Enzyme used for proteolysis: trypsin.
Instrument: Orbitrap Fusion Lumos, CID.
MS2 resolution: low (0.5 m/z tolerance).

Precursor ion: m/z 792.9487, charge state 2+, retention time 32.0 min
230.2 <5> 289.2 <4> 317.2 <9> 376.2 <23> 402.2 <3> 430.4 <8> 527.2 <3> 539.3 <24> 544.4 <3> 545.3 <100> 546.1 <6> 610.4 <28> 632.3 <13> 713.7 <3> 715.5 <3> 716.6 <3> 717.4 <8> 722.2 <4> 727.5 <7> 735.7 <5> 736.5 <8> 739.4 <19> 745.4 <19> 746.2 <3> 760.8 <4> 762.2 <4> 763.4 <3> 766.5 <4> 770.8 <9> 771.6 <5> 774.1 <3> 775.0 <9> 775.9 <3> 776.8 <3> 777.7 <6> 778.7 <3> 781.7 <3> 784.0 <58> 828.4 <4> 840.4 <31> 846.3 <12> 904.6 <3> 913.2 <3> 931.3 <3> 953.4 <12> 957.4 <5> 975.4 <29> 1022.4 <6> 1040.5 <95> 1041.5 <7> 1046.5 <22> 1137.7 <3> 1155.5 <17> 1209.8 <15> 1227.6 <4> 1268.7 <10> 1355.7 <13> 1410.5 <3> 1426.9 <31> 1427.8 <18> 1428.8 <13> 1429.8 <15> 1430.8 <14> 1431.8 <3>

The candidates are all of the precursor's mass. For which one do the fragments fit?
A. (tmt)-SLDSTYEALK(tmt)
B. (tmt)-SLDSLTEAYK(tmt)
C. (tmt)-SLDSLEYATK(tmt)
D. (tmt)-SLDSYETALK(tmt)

Select B ((tmt)-SLDSLTEAYK(tmt)).

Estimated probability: 0.99
Ion assignments: 376.2 -> y1, 539.3 -> y2, 610.4 -> y3, 739.4 -> y4, 840.4 -> y5, 953.4 -> y6, 1040.5 -> y7, 1155.5 -> y8, 1268.7 -> y9, 317.2 -> b1, 430.4 -> b2, 545.3 -> b3, 632.3 -> b4, 745.4 -> b5, 846.3 -> b6, 975.4 -> b7, 1046.5 -> b8, 1022.4 -> y7-H2O, 527.2 -> b3-H2O, 727.5 -> b5-H2O, 828.4 -> b6-H2O, 957.4 -> b7-H2O, 289.2 -> a1, 402.2 -> a2, 717.4 -> a5, 784.0 -> parent-H2O^2, 546.1 -> b3 13C, 746.2 -> b5 13C, 1041.5 -> y7 13C